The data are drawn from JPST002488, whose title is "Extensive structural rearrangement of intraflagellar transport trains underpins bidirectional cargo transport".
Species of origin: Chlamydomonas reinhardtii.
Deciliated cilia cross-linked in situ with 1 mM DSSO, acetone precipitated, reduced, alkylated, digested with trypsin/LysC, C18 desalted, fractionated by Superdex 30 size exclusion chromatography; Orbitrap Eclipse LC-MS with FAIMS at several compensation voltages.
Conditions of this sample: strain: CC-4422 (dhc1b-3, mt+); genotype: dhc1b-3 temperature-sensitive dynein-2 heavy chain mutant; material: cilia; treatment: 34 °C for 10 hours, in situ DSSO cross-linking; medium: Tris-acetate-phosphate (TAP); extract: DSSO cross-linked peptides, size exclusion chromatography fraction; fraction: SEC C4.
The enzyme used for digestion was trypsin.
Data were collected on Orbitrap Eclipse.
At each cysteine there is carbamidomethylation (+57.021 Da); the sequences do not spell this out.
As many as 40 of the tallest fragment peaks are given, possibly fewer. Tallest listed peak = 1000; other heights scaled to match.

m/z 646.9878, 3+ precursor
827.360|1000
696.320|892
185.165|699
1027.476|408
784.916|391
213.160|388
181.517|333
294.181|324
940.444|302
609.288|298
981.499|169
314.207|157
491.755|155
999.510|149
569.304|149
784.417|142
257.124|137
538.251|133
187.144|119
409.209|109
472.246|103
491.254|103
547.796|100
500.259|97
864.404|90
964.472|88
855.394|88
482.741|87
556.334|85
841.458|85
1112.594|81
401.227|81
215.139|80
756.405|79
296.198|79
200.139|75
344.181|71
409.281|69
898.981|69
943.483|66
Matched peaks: 294.181 (y2 +FK), 409.209 (y3 +D), 538.251 (y4 +E), 609.288 (y5 +A), 696.320 (y6 +S), 827.360 (y7 +M), 940.444 (y8 +L), 1027.476 (y9 +S), 213.160 (b2 +LV), 314.207 (b3 +T), 556.334 (b5 +LE), 784.417 (b7 +NN), 999.510 (b9 +QS), 1112.594 (b10 +L), 855.394 (y15-NH3++), 296.198 (b3-H2O), 409.281 (b4-H2O), 981.499 (b9-H2O), 185.165 (a2), 187.144 (internal-TL-CO), 215.139 (internal-TL), 344.181 (internal-TLE)
Best match: LVTLENNQSLMSAEDFK
How sure: confident, 99%
Theoretical neutral mass: 1937.9404 Da
Precursor error: +0.6 ppm
Matched intensity: 72%
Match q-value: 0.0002
Precursor neutral mass: 1937.942 Da